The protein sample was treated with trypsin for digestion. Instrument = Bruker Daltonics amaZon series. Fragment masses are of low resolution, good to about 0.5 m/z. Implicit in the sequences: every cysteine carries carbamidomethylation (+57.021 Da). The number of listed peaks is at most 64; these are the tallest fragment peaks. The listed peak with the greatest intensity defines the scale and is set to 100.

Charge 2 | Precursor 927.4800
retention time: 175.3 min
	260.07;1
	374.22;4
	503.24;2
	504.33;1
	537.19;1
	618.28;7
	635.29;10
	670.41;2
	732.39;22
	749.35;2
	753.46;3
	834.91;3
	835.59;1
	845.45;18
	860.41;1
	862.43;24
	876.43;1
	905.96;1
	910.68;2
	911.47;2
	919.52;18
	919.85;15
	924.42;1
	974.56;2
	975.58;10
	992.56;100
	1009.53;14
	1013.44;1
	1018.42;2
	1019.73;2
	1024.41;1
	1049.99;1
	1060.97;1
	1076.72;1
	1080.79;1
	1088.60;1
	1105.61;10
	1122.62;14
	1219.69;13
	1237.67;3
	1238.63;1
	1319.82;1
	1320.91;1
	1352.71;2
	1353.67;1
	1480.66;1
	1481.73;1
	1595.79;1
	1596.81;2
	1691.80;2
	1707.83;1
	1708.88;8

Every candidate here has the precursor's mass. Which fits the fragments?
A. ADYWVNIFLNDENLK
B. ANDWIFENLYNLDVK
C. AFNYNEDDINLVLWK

Select A (ADYWVNIFLNDENLK). Number of matched b and y ions: 17 for A, 3 for B and 1 for C.

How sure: very high, 99%
Peak annotations: 374.22 = y3; 503.24 = y4; 618.28 = y5; 635.29 = b5; 732.39 = y6; 834.91 = y13++; 845.45 = y7; 862.43 = b7; 975.58 = y8-NH3; 992.56 = y8; 1009.53 = b8; 1105.61 = y9; 1122.62 = b9; 1219.69 = y10; 1480.66 = b12; 1481.73 = b12 M+1; 1707.83 = b14